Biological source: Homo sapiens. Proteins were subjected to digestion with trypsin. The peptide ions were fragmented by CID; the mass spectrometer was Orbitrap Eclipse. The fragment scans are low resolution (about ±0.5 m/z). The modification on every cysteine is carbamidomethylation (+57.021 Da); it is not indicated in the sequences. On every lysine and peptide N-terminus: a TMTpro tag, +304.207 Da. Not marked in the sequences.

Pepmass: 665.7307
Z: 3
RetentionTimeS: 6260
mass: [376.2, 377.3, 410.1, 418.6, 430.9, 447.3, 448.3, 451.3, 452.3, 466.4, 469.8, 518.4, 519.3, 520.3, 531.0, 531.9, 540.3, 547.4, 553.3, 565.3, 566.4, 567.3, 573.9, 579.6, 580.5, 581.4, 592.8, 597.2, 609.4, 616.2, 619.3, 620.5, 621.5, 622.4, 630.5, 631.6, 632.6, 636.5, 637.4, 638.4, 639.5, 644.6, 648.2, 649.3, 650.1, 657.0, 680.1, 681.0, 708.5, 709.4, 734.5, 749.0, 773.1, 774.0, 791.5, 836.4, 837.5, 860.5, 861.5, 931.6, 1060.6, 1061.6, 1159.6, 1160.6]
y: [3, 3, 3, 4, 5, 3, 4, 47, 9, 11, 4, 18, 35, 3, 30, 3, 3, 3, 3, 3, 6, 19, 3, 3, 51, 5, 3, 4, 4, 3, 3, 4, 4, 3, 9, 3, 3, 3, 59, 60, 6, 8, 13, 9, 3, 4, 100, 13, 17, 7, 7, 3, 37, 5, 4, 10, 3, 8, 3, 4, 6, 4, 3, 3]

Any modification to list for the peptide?
No modification to report.

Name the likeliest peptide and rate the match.
LETLVAEVQAWK, high, 99%

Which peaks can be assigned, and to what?
y1 (451.3), y1 iso1 (452.3), b6++ (466.4), a2 (519.3), b7++ (531.0), b2 (547.4), b8++ (580.5), y2-H2O (619.3), y2 (637.4), b9++ (644.6), b3 (648.2), b10++ (680.1), y3 (708.5), y3 iso1 (709.4), b11++ (773.1), y4 (836.4), y4 iso1 (837.5), b5 (860.5), b5 iso1 (861.5), b6 (931.6), b7 (1060.6), b7 iso1 (1061.6), b8 (1159.6), b8 iso1 (1160.6)

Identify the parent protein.
Lysine-specific demethylase 5B (KDM5B, Q9UGL1), residues 1059 to 1070.